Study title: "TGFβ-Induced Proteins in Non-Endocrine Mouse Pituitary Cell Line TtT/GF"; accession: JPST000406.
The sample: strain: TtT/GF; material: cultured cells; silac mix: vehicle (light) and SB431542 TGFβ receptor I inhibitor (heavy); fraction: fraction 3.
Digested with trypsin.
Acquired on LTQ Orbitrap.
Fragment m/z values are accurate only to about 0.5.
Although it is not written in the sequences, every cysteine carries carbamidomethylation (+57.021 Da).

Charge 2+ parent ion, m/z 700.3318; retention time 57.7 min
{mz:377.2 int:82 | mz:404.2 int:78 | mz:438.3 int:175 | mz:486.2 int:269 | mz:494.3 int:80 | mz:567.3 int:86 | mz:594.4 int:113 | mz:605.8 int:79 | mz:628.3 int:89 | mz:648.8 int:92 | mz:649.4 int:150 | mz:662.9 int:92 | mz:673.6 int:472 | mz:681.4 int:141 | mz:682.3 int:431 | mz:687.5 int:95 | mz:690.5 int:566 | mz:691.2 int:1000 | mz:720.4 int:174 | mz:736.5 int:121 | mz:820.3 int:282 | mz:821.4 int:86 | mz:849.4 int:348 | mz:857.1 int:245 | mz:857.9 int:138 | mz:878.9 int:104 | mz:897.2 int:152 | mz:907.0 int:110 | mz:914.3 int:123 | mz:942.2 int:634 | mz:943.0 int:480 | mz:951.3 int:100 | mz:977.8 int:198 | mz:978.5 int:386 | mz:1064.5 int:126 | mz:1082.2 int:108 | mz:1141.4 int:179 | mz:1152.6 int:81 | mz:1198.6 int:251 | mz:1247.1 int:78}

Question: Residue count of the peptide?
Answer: Peptide length = 12 residues.

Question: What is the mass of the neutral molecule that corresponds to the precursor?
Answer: That works out to 1398.649 Da: (m/z − 1.00728) × 2.

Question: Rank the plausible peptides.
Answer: SNGYEEAYSVFK(+6.02)
Confidence: near certain

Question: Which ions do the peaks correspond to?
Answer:
404.2 b4-H2O
486.2 y4
649.4 y5
691.2 p-H2O²⁺
720.4 y6
849.4 y7
897.2 b8-NH3
914.3 b8
978.5 y8
1141.4 y9
1198.6 y10

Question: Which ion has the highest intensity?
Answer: For m/z 691.2, the assignment is p-H2O²⁺: the whole peptide after loss of water.

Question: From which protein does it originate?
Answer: Platelet-activating factor acetylhydrolase IB subunit beta (Pafah1b1, P63005), residues 21 to 32.

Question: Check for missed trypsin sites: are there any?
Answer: None present.